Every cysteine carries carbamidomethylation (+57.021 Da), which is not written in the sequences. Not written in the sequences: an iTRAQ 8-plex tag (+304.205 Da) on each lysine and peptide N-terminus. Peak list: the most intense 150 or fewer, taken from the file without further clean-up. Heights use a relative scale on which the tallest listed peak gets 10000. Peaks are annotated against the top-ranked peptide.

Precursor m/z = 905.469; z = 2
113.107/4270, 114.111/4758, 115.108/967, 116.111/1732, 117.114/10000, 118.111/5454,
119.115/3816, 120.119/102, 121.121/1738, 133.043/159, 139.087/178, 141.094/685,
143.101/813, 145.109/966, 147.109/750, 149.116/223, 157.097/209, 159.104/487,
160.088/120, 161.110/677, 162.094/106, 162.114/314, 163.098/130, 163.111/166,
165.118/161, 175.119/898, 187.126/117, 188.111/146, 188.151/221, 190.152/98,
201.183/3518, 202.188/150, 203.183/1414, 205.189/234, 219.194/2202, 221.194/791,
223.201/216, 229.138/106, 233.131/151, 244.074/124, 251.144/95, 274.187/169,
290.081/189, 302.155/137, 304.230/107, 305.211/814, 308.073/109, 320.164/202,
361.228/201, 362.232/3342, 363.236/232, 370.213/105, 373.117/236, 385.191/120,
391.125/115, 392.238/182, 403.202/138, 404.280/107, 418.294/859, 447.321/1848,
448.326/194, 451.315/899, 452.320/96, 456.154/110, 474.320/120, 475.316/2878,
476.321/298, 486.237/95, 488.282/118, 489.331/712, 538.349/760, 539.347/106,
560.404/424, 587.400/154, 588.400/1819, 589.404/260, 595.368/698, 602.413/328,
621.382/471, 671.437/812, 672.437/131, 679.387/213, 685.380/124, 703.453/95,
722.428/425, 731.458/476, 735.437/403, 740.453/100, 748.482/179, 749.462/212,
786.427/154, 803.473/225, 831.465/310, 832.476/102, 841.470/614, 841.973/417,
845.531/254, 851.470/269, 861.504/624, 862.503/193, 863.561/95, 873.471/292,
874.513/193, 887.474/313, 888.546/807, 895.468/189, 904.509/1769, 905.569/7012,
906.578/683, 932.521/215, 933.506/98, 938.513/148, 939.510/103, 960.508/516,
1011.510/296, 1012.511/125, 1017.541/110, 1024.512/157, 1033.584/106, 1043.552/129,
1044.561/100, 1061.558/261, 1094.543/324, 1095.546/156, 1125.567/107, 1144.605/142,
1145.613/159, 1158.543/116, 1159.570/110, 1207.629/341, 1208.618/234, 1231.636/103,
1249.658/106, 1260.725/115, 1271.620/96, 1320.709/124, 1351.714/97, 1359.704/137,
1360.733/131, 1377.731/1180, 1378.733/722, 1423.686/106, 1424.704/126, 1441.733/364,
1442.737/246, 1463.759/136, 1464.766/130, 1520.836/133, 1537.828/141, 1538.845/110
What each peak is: y1 = 451.32, y2 = 538.35, y3 = 685.38, y4 = 786.43, b1 = 362.23, b2 = 475.32, b3 = 588.40, b4 = 735.44, b5 = 895.47, b6 = 1024.51, b7 = 1125.57, y3-CH4SO = 621.38, y4-CH4SO = 722.43, y5-CH4SO = 851.47, y6-CH4SO = 1011.51, y7-CH4SO = 1158.54, y8-CH4SO = 1271.62, b4-CH4SO = 671.44, b5-CH4SO = 831.47, b6-CH4SO = 960.51, b7-CH4SO = 1061.56, a2 = 447.32, a3 = 560.40, precursor-CH4SO(2+) = 873.47, int. CET-H2O = 373.12, int. CET = 391.13, C(cam) immonium = 133.04, cleaved tag = 305.21, tag reporter = 113.11, tag reporter = 114.11, tag reporter = 115.11, tag reporter = 116.11, tag reporter = 117.11, tag reporter = 118.11, tag reporter = 119.12, tag reporter = 120.12, tag reporter = 121.12, b1 13C = 363.24, a2 13C = 448.33, y1 13C = 452.32, b2 13C = 476.32, b3 13C = 589.40, b4-CH4SO 13C = 672.44, b5-CH4SO 13C = 832.48, y6-CH4SO 13C = 1012.51
Possible sequences: {"GILM[Oxidation]CETM[Oxidation]SK": "very strong, 99%"}
Backbone bonds with an ion: 9 of 9 | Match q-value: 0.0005 | Species: Phaeodactylum tricornutum

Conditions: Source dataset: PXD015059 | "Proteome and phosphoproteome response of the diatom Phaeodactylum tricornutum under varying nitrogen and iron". Sample from Phaeodactylum tricornutum. The diatom Phaeodactylum tricornutum was grown under varying iron levels over a diel cycle, or under short-term nitrogen changes with different nitrogen sources. The proteome and phosphoproteome were profiled with iTRAQ labelling to find phosphorylation changes tied to nutrient status. Digest: trypsin. Run on LTQ Orbitrap Velos.